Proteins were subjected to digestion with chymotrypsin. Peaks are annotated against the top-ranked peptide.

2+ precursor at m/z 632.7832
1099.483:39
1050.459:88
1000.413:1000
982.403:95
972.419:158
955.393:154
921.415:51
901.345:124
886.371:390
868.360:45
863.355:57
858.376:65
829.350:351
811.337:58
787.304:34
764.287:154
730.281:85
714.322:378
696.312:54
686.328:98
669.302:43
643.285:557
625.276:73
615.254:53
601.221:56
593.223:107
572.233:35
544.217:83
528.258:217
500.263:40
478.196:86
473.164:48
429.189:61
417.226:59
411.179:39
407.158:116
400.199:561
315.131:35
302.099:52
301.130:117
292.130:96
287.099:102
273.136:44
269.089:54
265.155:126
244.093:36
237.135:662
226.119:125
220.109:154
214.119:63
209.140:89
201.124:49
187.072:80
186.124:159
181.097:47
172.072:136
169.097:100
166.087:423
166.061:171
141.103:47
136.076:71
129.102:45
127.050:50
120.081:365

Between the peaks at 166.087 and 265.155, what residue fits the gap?
Peak-to-peak difference 99.068; matches valine (V), residue mass 99.068.

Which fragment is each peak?
| m/z | ion |
|---|---|
| 120.081 | F immonium |
| 136.076 | Y immonium |
| 166.087 | y1 |
| 172.072 | internal-GN |
| 186.124 | internal-NV-CO |
| 187.072 | internal-DA |
| 209.140 | a2 |
| 214.119 | internal-NV |
| 237.135 | b2 |
| 244.093 | internal-QD |
| 265.155 | y2 |
| 273.136 | internal-HY-CO |
| 287.099 | internal-DGN |
| 292.130 | internal-YQ |
| 301.130 | internal-HY |
| 302.099 | internal-DAD |
| 315.131 | internal-QDA |
| 400.199 | b3 |
| 407.158 | internal-YQD |
| 429.189 | internal-HYQ |
| 478.196 | internal-YQDA |
| 500.263 | a4 |
| 528.258 | b4 |
| 544.217 | internal-HYQD |
| 625.276 | b5-H2O |
| 643.285 | b5 |
| 686.328 | a6 |
| 696.312 | b6-H2O |
| 714.322 | b6 |
| 811.337 | b7-H2O |
| 829.350 | b7 |
| 858.376 | a8 |
| 868.360 | b8-H2O |
| 886.371 | b8 |
| 972.419 | a9 |
| 982.403 | b9-H2O |
| 1000.413 | b9 |
| 1099.483 | b10 |

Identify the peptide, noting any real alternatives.
VHYQDADGNVF
Confidence: 99%

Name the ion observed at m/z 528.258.
The peak at m/z 528.258 is assigned to b4, which represents the first 4 residues (VHYQ), charge 1+.